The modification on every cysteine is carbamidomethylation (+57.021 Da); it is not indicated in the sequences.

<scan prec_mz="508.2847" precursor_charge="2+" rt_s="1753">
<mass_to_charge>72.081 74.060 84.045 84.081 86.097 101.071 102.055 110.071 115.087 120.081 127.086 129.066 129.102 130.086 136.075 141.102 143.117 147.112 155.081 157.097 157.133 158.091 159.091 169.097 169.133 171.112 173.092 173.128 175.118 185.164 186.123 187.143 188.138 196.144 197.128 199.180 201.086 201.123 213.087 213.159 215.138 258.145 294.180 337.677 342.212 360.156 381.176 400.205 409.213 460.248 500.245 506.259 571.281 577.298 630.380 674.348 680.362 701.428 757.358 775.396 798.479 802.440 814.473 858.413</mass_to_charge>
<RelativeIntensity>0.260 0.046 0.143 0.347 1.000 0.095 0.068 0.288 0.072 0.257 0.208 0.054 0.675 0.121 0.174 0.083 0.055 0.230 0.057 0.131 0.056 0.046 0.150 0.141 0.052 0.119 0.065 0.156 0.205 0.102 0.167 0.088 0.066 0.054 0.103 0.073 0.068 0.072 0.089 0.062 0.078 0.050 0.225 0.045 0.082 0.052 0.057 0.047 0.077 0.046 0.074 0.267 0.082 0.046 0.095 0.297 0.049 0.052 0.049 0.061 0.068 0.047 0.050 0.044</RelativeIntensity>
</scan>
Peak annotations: 147.112 -> y1 +K, 294.180 -> y2 +F, 506.259 -> y4 +PD, 577.298 -> y5 +A, 674.348 -> y6 +P, 337.677 -> y6++, 171.112 -> b2 +IG, 342.212 -> b3 +K[Carbamyl], 129.102 -> y1-H2O, 130.086 -> y1-NH3, 143.117 -> a2, 360.156 -> int(PDF), 381.176 -> int(PAPD), 84.081 -> imm(K-NH3), 86.097 -> imm(L/I), 120.081 -> imm(F)
Candidate peptides: {"IGK[Carbamyl]PAPDFK": "70%", "[Carbamyl]-IGKPAPDFK": "20%"}
Too few site-determining ions to place the modification firmly.
Protein: Peroxiredoxin-2 (PRDX2, P32119); Protein positions: 8-16; Observed mass: 1014.555 Da

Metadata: Sample origin: Homo sapiens. Sample conditions: material: saliva. The peptides come from proteins digested with trypsin. Mass spectrometer Q Exactive, fragmentation HCD.